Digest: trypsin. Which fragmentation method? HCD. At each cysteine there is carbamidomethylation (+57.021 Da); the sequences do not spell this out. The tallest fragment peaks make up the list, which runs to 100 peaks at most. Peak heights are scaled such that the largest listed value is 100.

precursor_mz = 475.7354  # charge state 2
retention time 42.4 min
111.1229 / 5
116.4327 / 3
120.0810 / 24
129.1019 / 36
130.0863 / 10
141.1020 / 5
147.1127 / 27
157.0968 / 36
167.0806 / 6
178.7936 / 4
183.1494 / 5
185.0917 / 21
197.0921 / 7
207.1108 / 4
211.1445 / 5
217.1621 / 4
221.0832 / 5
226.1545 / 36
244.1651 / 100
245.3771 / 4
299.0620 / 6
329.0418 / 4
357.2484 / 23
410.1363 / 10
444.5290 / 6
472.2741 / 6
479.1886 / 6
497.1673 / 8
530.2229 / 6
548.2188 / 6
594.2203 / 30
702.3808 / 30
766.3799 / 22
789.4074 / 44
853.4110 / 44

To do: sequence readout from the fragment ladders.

The precursor's neutral mass is 949.456 Da, given m/z 475.7354 and charge 2+.

y fragments, read from the C-terminus, starting with one water and one proton (19.018):
y1 147.1127: +128.0949 = K
y2 244.1651: +97.0524 = P
y3 357.2484: +113.0833 = L/I
y4 472.2741: +115.0257 = D
y6 766.3799: +294.1058 = perhaps F + M(+15.99), or M + Y (order unknown)
y7 853.4110: +87.0311 = S
Delta (MH+ - last y): 97.05 = P

b ions in order from the N-terminus, measured from a proton (1.007):
b2 185.0917: +184.0844 = perhaps P + S (order unknown)
b(n) 594.2203: +409.1286 = residues left unassigned
Taking water and the last b ion from MH+ leaves 338.23 = residues left unassigned

Result: PS[gap 294.1058]DLPK, incomplete where a mass is shown. Read L as L or I.

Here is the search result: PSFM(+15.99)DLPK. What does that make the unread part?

FM(+15.99) accounts for the 294.1058 gap (calc. 294.104).
Calculated mass 949.458 Da; observed 949.456 Da.

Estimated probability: 0.99
Identified fragments: {"120.0810": "imm. F", "129.1019": "y1-18", "130.0863": "y1-17", "147.1127": "y1", "157.0968": "a2", "167.0806": "b2-18", "183.1494": "int(LP-28)", "185.0917": "b2", "211.1445": "int(LP)", "226.1545": "y2-18", "244.1651": "y2", "357.2484": "y3", "410.1363": "int(FM(+15.99)D)", "472.2741": "y4", "497.1673": "int(SFM(+15.99)D)", "530.2229": "b5-64", "594.2203": "b5", "702.3808": "y6-64", "766.3799": "y6", "789.4074": "y7-64", "853.4110": "y7"}